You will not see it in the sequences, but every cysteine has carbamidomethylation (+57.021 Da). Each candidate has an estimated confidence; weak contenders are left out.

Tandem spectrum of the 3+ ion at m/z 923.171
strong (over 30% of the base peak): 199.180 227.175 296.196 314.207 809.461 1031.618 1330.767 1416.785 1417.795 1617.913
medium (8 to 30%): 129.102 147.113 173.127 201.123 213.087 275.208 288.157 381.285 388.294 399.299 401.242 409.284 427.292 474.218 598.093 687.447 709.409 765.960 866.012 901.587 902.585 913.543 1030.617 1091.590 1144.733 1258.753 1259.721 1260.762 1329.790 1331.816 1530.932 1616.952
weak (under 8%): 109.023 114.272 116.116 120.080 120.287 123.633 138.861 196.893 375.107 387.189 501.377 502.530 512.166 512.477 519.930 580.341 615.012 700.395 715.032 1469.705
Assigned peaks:
147.11	y1 +K
275.21	y2 +K
388.29	y3 +L
501.38	y4 +I
687.45	y6 +GE
901.59	y8 +TI
1030.62	y9 +E
1416.79	y13
129.10	y1-H2O
700.40	y13-NH3++
913.54	y17-NH3++
1031.62	y9 M+1
First choice: VPDSSGPERILSISADIETIGEILKK (high, 90%)
Mods: none
Elemental formula: C121H207N31O42
Theoretical neutral mass: 2766.5015 Da
Cleavages seen: 8 of 25
Protein: Heterogeneous nuclear ribonucleoprotein K (HNRNPK, P61978)
Protein positions: 78-103
Species: Homo sapiens
Precursor neutral mass: 2766.491 Da
Order not fixed by the main ion series: V1-I13, S14-I17, T19-I20, G21-E22

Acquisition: Organism of origin: Homo sapiens. The fragmentation method was HCD.